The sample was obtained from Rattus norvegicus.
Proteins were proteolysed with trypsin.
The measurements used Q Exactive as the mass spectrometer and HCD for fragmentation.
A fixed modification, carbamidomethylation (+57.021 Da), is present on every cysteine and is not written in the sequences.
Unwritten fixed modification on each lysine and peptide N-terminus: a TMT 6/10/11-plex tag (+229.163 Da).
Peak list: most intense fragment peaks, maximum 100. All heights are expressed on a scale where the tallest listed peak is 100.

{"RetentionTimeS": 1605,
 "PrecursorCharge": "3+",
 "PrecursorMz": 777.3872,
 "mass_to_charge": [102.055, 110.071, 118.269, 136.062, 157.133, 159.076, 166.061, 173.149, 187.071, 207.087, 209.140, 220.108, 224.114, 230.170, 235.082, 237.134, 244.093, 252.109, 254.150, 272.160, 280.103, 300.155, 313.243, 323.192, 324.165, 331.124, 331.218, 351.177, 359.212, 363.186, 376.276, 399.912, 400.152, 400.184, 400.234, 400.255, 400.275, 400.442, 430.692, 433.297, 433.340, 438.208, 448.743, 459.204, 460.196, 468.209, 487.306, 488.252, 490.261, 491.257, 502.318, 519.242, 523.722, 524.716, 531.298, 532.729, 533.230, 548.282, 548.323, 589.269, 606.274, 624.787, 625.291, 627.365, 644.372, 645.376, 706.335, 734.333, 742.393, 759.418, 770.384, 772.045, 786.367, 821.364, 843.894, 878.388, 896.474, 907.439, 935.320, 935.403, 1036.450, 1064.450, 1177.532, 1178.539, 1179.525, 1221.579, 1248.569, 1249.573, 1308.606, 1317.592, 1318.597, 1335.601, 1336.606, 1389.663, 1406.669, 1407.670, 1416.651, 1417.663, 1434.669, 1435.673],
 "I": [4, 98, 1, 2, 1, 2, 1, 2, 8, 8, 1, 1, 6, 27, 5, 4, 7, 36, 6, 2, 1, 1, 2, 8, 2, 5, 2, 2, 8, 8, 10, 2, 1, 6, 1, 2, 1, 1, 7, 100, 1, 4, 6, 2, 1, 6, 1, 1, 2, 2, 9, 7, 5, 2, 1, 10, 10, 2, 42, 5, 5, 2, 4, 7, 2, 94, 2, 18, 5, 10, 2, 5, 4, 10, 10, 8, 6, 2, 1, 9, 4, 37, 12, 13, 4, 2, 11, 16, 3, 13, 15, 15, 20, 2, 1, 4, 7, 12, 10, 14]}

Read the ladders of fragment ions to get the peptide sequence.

The precursor is at m/z 777.3872, its charge is 3+, and its neutral mass is 2329.140 Da.

From a start of water plus a proton (19.018), the y ions read from the C-terminal end:
y1 376.276: +357.258 = K(+229.16)
y2 433.297: +57.021 = G
y3 548.323: +115.026 = a gap consistent with D
y4 645.376: +97.053 = P
y5 759.418: +114.042 = N
y6 896.474: +137.056 = H
From the end of the y ladder to the whole peptide (MH+): 1433.67 = a gap, left open

b-ion series, N-terminus onward, starting at 1.007 (a proton):
b1 359.212: +358.205 = E with the terminal +229.16
b2 519.242: +160.030 = C(+57.02)
b3 606.274: +87.032 = S
b4 734.333: +128.059 = Q
b5 821.364: +87.031 = S
b6 878.388: +57.024 = G
b7 935.403: +57.015 = G
b8 1064.450: +129.047 = E
b9 1177.532: +113.082 = L/I
b10 1248.569: +71.037 = A
b11 1335.601: +87.032 = S
b12 1434.669: +99.068 = V

The steps fix ECSQSGGELASVHNP<gap 115.026>GK, where a mass stands for residues that they leave open. Mass does not tell L from I, so L stands for either.

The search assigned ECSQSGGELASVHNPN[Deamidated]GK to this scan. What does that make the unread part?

115.026 = N[Deamidated] (calculated 115.027)
Its calculated mass is 2329.137 Da, and the precursor gives 2329.140.

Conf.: 99%
Marked peaks:
m/z 102.055: immonium E
m/z 110.071: immonium H
m/z 159.076: int(AS)
m/z 187.071: int(GE)
m/z 209.140: int(VH-CO)
m/z 224.114: int(HN-CO)
m/z 230.170: intact tag
m/z 237.134: int(VH)
m/z 244.093: int(GGE)
m/z 252.109: int(HN)
m/z 254.150: int(LAS-H2O)
m/z 272.160: int(LAS)
m/z 300.155: int(GEL)
m/z 323.192: y4 2+
m/z 324.165: int(SVH)
m/z 331.124: int(SGGE)
m/z 331.218: a1
m/z 351.177: int(VHN)
m/z 359.212: b1
m/z 376.276: y1
m/z 433.297: y2
m/z 438.208: int(SVHN)
m/z 448.743: y6 2+
m/z 519.242: b2
m/z 531.298: y3-NH3
m/z 548.323: y3
m/z 606.274: b3
m/z 627.365: y4-H2O
m/z 645.376: y4
m/z 706.335: a4
m/z 734.333: b4
m/z 742.393: y5-NH3
m/z 759.418: y5
m/z 786.367: b13 2+
m/z 821.364: b5
m/z 878.388: b6
m/z 896.474: y6
m/z 935.403: b7
m/z 1036.450: a8
m/z 1064.450: b8
m/z 1177.532: b9
m/z 1178.539: b9 13C
m/z 1248.569: b10
m/z 1249.573: b10 13C
m/z 1317.592: b11-H2O
m/z 1318.597: b11-H2O 13C
m/z 1335.601: b11
m/z 1336.606: b11 13C
m/z 1406.669: a12
m/z 1416.651: b12-H2O
m/z 1434.669: b12
m/z 1435.673: b12 13C